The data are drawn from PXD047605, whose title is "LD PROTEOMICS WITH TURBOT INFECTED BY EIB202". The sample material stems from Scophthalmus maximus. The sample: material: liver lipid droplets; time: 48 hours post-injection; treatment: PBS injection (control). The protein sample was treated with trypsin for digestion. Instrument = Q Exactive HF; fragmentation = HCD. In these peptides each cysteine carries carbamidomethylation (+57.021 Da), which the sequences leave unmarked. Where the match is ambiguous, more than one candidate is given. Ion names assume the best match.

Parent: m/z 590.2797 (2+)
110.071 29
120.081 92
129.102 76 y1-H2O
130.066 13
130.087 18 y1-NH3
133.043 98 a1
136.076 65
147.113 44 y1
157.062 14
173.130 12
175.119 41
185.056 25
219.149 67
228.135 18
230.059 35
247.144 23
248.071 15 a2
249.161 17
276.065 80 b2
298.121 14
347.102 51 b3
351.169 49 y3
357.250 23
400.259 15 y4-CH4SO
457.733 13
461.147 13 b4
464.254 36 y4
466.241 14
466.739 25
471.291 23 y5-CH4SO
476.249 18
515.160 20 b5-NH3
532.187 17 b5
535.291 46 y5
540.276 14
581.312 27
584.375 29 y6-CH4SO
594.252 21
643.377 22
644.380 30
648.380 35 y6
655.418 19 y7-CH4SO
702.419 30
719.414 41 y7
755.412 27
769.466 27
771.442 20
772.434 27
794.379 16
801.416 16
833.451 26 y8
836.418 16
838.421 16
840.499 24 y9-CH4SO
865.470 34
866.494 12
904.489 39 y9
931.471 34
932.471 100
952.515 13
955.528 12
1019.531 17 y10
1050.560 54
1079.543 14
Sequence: CDANALALGM(+15.99)K
Estimated probability: 0.99
Mods: oxidation on M10 | Chemical formula: C47H82N14O17S2 | Calculated mass: 1178.5424 Da | Intensity explained: 42% | Cleavages seen: 9 of 10 | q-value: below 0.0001 | Order not shown by the fragments: G9-M10